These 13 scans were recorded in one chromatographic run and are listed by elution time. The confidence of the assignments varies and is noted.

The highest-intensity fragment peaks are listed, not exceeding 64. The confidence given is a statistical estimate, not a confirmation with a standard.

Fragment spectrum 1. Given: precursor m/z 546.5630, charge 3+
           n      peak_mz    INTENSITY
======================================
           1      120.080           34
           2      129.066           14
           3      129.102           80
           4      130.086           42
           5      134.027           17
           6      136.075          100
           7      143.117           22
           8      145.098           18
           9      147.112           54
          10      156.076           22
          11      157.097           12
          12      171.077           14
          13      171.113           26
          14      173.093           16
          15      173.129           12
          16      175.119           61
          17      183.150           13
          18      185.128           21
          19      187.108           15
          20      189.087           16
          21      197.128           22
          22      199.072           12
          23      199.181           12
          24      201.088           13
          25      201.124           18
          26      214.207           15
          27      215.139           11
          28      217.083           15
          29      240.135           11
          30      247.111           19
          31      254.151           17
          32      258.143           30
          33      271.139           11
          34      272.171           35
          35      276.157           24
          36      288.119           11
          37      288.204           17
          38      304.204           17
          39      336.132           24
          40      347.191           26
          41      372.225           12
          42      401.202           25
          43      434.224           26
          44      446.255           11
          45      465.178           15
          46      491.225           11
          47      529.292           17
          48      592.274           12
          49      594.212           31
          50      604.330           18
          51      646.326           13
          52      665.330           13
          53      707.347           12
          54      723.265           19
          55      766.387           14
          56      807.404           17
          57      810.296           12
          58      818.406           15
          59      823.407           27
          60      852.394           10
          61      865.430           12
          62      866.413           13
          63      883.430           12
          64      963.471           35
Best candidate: IIHEDGYSEEEC(+58.01)R, high
Annotated peaks: 175.119 is y1; 336.132 is y2; 465.178 is y3; 594.212 is y4; 723.265 is y5; 810.296 is y6; 665.330 is b6; 199.181 is a2; 136.075 is immonium Y

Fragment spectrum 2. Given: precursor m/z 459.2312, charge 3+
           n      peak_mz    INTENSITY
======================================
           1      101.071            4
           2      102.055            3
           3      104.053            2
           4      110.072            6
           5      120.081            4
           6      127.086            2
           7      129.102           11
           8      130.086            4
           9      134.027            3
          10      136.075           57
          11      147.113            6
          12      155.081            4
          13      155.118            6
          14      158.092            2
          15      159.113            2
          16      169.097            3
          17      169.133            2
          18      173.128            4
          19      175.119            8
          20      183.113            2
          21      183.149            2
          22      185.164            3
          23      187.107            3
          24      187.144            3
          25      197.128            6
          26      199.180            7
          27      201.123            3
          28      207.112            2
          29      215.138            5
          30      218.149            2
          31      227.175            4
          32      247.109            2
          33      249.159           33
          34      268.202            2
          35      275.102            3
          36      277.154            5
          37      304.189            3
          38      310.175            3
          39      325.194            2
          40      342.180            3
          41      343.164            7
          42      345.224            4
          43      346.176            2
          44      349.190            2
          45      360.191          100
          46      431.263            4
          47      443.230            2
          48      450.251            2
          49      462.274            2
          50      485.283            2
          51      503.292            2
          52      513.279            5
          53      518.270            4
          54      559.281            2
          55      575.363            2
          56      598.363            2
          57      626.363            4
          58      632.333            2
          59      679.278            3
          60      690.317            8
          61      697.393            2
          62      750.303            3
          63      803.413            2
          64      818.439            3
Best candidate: RGEGLLAC(+58.01)GTNAR, fairly high
Annotated peaks: 175.119 is y1; 518.270 is y5; 679.278 is y6; 513.279 is b5; 626.363 is b6; 697.393 is b7; 158.092 is y1-NH3; 443.230 is y4-H2O; 485.283 is a5; 598.363 is a6; 102.055 is immonium E

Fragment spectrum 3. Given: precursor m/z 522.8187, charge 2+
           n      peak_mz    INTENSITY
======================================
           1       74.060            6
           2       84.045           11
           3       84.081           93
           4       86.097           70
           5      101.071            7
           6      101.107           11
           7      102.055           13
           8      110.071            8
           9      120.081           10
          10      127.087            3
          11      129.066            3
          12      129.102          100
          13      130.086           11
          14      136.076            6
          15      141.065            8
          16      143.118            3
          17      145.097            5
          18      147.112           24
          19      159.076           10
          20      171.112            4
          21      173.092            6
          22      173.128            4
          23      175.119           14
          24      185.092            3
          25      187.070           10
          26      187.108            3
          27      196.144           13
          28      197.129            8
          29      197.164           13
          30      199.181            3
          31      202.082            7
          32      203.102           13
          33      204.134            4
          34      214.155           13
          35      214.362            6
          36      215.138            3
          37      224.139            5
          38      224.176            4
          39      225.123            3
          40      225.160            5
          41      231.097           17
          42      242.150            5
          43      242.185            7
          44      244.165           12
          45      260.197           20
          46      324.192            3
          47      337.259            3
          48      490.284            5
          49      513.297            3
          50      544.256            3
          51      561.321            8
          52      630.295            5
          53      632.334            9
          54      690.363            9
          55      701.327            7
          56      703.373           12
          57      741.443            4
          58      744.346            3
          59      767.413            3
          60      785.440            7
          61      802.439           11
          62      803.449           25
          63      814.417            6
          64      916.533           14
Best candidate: KLLEATELK, high
Annotated peaks: 147.112 is y1; 260.197 is y2; 490.284 is y4; 561.321 is y5; 690.363 is y6; 803.449 is y7; 916.533 is y8; 242.185 is b2; 785.440 is b7; 129.102 is y1-H2O; 130.086 is y1-NH3; 224.176 is b2-H2O; 225.160 is b2-NH3; 337.259 is b3-H2O; 101.107 is a1; 74.060 is immonium T; 84.045 is immonium E-H2O; 84.081 is immonium K-NH3; 86.097 is immonium L/I; 102.055 is immonium E

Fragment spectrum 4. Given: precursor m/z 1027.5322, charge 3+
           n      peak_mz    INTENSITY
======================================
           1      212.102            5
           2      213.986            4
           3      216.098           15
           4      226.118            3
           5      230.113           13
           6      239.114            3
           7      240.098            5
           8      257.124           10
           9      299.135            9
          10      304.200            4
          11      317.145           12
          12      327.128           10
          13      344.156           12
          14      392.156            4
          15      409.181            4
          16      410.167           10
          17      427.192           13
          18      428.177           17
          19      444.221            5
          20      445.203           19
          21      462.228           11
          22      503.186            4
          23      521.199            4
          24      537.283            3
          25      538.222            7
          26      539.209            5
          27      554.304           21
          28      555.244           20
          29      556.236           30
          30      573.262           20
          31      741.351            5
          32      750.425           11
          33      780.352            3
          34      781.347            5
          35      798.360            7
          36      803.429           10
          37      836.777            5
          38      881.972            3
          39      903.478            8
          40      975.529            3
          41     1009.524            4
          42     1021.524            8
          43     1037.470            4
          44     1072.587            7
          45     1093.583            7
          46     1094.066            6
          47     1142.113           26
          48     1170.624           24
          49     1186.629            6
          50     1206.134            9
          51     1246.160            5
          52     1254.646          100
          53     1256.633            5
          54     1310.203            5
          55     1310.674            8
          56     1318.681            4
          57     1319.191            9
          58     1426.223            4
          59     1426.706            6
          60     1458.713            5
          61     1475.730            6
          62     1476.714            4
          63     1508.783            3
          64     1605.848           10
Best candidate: QTSQQPAGPPAQQRPPPQGGPPQPVPGPQR, high
Annotated peaks: 554.304 is y5; 750.425 is y7; 975.529 is y9; 1072.587 is y10; 1186.629 is y12; 1508.783 is y15; 1605.848 is y16; 803.429 is y16++; 1009.524 is y19++; 1093.583 is y21++; 1142.113 is y22++; 1170.624 is y23++; 1206.134 is y24++; 1254.646 is y25++; 1318.681 is y26++; 1426.223 is y28++; 230.113 is b2; 317.145 is b3; 445.203 is b4; 573.262 is b5; 741.351 is b7; 1475.730 is b14; 537.283 is y5-NH3; 1246.160 is y25-NH3++; 212.102 is b2-H2O; 299.135 is b3-H2O; 427.192 is b4-H2O; 428.177 is b4-NH3; 555.244 is b5-H2O; 556.236 is b5-NH3; 780.352 is b8-H2O; 781.347 is b8-NH3; 1458.713 is b14-NH3; 1021.524 is precursor-H2O+++; 216.098 is int SQ; 226.118 is int QP; 257.124 is int QQ; 344.156 is int SQQ; 1319.191 is y26++ 13C

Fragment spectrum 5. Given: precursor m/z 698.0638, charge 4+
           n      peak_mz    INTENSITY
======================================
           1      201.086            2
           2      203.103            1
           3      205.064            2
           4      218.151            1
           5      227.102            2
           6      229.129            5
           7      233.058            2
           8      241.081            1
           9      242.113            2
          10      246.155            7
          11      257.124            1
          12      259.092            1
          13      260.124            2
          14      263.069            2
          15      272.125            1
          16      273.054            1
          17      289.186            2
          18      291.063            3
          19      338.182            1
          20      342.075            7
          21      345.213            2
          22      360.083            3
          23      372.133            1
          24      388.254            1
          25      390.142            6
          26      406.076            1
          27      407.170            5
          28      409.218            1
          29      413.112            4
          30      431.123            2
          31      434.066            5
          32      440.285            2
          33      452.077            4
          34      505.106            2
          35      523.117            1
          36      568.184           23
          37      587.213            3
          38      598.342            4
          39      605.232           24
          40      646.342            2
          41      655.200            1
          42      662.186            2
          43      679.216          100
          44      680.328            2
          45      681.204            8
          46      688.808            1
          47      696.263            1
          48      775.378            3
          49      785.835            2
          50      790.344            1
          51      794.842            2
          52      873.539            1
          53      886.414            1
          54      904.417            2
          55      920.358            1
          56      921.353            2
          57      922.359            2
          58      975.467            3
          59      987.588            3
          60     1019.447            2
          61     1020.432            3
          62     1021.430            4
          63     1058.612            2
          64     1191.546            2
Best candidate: EVKEEEAEEKEEEPEAEEEEVAAK, fairly high
Annotated peaks: 218.151 is y2; 289.186 is y3; 388.254 is y4; 646.342 is y6; 775.378 is y7; 904.417 is y8; 975.467 is y9; 794.842 is b13++; 886.414 is y8-H2O; 785.835 is b13-H2O++

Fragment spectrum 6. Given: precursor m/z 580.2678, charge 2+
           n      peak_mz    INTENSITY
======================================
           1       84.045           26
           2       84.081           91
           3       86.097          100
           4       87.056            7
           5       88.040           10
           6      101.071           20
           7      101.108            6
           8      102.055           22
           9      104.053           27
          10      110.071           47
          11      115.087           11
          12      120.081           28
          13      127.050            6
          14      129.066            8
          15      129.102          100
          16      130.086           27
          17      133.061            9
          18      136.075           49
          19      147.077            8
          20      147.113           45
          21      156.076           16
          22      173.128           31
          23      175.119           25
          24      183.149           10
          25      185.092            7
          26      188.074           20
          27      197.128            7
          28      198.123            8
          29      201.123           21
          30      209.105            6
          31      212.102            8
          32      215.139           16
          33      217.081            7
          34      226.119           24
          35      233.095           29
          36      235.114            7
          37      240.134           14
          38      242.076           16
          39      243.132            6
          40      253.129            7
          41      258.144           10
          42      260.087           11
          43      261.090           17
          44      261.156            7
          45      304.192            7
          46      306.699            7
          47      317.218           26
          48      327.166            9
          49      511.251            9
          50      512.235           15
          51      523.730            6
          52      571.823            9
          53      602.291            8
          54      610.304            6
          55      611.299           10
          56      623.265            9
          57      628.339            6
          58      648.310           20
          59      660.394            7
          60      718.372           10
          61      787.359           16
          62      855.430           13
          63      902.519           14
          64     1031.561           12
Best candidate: GSDIFEYNSK, fairly high
Annotated peaks: 147.113 is y1; 511.251 is y4; 787.359 is y6; 260.087 is b3; 129.102 is y1-H2O; 130.086 is y1-NH3; 623.265 is y5-NH3; 127.050 is b2-H2O; 242.076 is b3-H2O; 84.045 is immonium E-H2O; 84.081 is immonium K-NH3; 86.097 is immonium L/I; 87.056 is immonium N; 88.040 is immonium D; 101.108 is immonium K; 102.055 is immonium E; 120.081 is immonium F; 136.075 is immonium Y

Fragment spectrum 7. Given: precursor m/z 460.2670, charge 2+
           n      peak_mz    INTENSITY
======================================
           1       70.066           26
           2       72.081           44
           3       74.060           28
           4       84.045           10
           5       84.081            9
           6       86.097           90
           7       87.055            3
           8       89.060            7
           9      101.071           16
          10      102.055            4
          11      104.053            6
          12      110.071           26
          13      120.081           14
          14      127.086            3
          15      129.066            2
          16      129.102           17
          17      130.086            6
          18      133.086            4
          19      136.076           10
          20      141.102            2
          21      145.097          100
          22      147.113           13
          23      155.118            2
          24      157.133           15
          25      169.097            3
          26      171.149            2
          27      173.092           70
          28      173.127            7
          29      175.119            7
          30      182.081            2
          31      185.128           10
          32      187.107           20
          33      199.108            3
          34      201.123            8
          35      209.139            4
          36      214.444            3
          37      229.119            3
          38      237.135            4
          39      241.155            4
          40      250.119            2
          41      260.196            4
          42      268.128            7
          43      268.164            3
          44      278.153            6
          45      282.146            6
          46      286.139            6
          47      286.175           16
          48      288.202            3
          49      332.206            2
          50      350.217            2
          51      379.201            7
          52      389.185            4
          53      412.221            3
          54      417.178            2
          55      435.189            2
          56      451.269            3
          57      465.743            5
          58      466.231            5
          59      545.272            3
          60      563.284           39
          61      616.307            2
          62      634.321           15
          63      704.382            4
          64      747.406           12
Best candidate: SPSYKPIK, fairly high
Annotated peaks: 147.113 is y1; 260.196 is y2; 435.189 is b4; 563.284 is b5; 282.146 is b5++; 129.102 is y1-H2O; 130.086 is y1-NH3; 417.178 is b4-H2O; 545.272 is b5-H2O; 379.201 is int SYK; 70.066 is immonium P; 84.081 is immonium K-NH3; 86.097 is immonium L/I; 136.076 is immonium Y

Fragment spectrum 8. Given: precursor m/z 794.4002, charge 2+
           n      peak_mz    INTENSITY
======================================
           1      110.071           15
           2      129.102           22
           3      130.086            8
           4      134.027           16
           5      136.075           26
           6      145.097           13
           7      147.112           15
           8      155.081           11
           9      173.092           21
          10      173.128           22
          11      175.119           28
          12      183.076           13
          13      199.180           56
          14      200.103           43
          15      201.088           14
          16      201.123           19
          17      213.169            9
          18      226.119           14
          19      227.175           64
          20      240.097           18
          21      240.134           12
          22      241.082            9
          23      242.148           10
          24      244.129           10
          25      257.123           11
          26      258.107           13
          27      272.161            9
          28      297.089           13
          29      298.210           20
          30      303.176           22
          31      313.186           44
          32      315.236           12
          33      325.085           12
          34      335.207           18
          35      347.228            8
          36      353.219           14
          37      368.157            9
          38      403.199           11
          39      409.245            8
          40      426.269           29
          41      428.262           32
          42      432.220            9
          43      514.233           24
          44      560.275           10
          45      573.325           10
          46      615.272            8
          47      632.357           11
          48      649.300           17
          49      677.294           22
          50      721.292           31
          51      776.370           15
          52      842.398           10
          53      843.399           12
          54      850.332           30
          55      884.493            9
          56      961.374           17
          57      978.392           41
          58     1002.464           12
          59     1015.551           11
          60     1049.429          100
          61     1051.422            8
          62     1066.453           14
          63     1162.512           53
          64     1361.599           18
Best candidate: LLAQLAQEC(+58.01)QEQR, fairly high
Annotated peaks: 175.119 is y1; 303.176 is y2; 432.220 is y3; 560.275 is y4; 721.292 is y5; 850.332 is y6; 978.392 is y7; 1049.429 is y8; 1162.512 is y9; 1361.599 is y11; 227.175 is b2; 298.210 is b3; 426.269 is b4; 961.374 is y7-NH3; 409.245 is b4-NH3; 199.180 is a2; 200.103 is int AQ; 240.097 is int QE-H2O; 242.148 is int QL; 258.107 is int QE; 313.186 is int LAQ

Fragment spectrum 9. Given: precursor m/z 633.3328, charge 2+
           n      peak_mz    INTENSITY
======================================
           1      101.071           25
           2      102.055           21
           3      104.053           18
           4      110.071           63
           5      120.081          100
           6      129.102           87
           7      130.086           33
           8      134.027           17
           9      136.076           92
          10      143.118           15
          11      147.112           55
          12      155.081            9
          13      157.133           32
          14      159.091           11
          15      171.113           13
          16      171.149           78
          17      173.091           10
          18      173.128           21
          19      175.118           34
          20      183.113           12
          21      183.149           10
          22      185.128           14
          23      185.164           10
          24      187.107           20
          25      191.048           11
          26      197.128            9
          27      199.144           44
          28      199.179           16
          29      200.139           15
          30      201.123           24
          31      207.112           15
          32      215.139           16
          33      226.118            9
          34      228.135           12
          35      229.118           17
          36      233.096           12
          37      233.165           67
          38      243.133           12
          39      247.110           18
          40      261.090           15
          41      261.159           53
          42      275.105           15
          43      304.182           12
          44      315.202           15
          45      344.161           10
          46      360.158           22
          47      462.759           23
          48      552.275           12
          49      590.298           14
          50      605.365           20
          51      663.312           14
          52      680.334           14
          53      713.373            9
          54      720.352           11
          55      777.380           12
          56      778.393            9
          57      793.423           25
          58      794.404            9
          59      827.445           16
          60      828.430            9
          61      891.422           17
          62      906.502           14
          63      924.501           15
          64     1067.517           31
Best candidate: VVC(+58.01)LIQNGSFK, high
Annotated peaks: 147.112 is y1; 552.275 is y5; 680.334 is y6; 793.423 is y7; 906.502 is y8; 1067.517 is y9; 199.144 is b2; 360.158 is b3; 828.430 is b7; 129.102 is y1-H2O; 130.086 is y1-NH3; 663.312 is y6-NH3; 171.149 is a2; 101.071 is immonium Q; 120.081 is immonium F

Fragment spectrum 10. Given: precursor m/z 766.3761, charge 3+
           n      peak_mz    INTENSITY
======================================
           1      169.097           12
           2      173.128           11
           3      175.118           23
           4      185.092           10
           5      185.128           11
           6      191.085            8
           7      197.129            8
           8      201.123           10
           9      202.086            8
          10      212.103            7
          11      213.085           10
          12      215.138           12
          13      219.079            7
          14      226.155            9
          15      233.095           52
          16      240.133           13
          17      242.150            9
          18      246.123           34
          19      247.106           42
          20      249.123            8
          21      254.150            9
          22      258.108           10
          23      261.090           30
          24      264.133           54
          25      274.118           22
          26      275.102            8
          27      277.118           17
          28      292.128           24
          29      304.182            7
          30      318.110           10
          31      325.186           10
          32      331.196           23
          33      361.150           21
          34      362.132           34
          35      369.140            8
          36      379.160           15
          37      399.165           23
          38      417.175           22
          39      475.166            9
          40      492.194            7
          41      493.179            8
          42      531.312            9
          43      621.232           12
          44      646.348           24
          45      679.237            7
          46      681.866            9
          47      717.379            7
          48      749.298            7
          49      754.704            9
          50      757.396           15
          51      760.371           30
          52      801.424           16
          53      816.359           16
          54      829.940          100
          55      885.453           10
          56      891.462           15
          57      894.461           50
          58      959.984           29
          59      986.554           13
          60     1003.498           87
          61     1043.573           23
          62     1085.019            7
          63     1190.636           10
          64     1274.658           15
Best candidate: QYSMEGAPAAPFRPSQGFLSR, high
Annotated peaks: 175.118 is y1; 891.462 is y8; 646.348 is y11++; 681.866 is y12++; 717.379 is y13++; 801.424 is y15++; 829.940 is y16++; 894.461 is y17++; 959.984 is y18++; 1003.498 is y19++; 1085.019 is y20++; 292.128 is b2; 379.160 is b3; 1274.658 is y11-NH3; 757.396 is y14-NH3++; 885.453 is y17-H2O++; 274.118 is b2-H2O; 275.102 is b2-NH3; 361.150 is b3-H2O; 362.132 is b3-NH3; 492.194 is b4-H2O; 493.179 is b4-NH3; 621.232 is b5-H2O; 679.237 is b6-NH3; 264.133 is a2; 760.371 is precursor-H2O+++; 169.097 is int AP; 173.128 is int LS-CO; 185.092 is int PS; 191.085 is int SM-CO; 201.123 is int LS; 219.079 is int SM; 233.095 is int ME-CO; 240.133 is int APA; 258.108 is int EGA; 261.090 is int ME; 318.110 is int MEG

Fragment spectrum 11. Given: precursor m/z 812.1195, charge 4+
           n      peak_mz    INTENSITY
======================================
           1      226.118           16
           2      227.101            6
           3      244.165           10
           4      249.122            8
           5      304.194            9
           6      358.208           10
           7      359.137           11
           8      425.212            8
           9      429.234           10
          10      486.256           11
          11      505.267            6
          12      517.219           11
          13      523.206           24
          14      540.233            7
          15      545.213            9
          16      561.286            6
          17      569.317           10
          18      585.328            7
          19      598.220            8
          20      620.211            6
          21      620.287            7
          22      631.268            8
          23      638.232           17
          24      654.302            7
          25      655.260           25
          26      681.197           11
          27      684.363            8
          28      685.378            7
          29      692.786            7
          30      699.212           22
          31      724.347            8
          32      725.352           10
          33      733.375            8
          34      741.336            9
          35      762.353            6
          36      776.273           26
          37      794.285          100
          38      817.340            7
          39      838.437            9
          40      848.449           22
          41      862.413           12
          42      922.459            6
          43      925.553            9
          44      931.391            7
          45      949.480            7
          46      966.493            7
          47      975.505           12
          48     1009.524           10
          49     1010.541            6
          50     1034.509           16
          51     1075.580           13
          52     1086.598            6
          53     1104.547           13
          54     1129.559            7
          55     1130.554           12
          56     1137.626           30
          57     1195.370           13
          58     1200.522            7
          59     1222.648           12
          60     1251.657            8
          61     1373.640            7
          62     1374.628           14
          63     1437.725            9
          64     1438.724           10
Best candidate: STSGPGM(+15.99)PM(+15.99)NWPQFEEWNPDLPHTTTKK, low
Annotated peaks: 358.208 is y6++; 925.553 is y8; 1137.626 is y10; 569.317 is y10++; 1251.657 is y11; 1034.509 is y17++

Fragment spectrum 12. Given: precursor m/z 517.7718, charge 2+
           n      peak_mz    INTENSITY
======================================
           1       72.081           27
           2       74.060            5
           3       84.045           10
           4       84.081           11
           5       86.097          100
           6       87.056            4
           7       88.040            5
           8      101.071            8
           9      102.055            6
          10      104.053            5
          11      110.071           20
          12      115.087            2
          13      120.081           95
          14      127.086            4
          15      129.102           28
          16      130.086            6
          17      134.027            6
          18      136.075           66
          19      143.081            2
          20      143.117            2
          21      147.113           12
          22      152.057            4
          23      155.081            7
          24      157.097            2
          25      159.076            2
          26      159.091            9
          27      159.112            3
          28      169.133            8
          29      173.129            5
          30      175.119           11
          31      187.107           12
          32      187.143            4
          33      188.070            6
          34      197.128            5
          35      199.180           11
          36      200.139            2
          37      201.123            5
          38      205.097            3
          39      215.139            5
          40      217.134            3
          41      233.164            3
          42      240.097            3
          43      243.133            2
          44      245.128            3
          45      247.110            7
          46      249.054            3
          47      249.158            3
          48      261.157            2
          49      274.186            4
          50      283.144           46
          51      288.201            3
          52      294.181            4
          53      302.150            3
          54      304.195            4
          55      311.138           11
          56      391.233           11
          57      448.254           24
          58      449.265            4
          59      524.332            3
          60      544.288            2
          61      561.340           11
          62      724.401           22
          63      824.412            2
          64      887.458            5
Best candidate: FYYLGPFK, high
Annotated peaks: 147.113 is y1; 294.181 is y2; 391.233 is y3; 448.254 is y4; 561.340 is y5; 724.401 is y6; 887.458 is y7; 311.138 is b2; 129.102 is y1-H2O; 130.086 is y1-NH3; 283.144 is a2; 127.086 is int GP-CO; 155.081 is int GP; 217.134 is int PF-CO; 245.128 is int PF; 302.150 is int GPF; 84.081 is immonium K-NH3; 86.097 is immonium L/I; 120.081 is immonium F; 136.075 is immonium Y

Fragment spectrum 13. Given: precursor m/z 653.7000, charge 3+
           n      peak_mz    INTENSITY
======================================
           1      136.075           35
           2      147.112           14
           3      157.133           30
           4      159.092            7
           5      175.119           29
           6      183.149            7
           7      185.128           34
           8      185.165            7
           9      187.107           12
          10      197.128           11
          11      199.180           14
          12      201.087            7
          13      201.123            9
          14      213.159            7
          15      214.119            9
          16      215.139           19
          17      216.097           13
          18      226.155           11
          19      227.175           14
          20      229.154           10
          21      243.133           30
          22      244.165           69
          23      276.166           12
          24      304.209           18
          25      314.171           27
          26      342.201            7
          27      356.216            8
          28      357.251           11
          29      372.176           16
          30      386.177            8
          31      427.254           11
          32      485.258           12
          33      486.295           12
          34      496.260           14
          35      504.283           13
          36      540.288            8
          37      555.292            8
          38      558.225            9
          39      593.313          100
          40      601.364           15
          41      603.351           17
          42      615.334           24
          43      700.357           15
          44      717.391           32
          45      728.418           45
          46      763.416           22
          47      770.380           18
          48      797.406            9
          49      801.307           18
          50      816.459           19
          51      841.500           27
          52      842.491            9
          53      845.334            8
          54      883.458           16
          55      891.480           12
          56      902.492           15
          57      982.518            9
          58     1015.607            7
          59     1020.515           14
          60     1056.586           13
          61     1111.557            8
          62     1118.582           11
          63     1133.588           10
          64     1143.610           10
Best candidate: KIDFVNVSSQLLEELPK, high
Annotated peaks: 147.112 is y1; 244.165 is y2; 357.251 is y3; 486.295 is y4; 615.334 is y5; 728.418 is y6; 841.500 is y7; 1056.586 is y9; 504.283 is b4; 603.351 is b5; 717.391 is b6; 816.459 is b7; 1118.582 is b10; 226.155 is y2-H2O; 700.357 is b6-NH3; 356.216 is int LLE; 372.176 is int LEE; 485.258 is int LLEE

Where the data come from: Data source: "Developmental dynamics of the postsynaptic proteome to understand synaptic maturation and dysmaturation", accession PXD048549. Organisms in this study: Callithrix jacchus and Mus musculus. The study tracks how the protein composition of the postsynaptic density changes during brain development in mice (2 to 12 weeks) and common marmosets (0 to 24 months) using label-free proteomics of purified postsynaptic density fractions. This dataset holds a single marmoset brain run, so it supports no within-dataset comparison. The sample: health: normal; time: adult; extract: postsynaptic density fraction. Protein digestion was performed with trypsin. Instrument and fragmentation method: Q Exactive HF-X, HCD.